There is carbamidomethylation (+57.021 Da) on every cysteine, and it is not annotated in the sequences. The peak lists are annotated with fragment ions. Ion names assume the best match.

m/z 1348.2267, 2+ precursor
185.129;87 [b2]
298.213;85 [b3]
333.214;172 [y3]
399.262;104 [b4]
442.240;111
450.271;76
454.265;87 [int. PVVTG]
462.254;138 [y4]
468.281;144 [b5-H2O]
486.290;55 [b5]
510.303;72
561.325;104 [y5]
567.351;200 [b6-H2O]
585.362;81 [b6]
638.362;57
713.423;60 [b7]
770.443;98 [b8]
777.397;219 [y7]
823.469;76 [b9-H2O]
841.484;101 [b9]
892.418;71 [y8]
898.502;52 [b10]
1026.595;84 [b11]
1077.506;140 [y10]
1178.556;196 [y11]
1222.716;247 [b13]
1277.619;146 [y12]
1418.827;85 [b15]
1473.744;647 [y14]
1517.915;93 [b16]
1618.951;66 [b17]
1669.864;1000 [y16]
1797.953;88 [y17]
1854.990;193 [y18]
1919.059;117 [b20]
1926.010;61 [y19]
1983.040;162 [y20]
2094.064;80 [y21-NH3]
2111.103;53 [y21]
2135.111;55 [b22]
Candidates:
  AIITSVQGAGKPVPVVTGQDSEVESVK [99%]
Calculated monoisotopic mass: 2694.4440 Da
Matched intensity: 95%
Backbone bonds with an ion: 19 of 26
Order not shown by the fragments: A1-I2, P12-V13, P14-V15, G18-Q19, S21-E22, S25-K27

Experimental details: Sample organism: Microbacterium sp. Conditions of this sample: strain: HG3. Proteins were subjected to digestion with trypsin. Spectra from Q Exactive HF.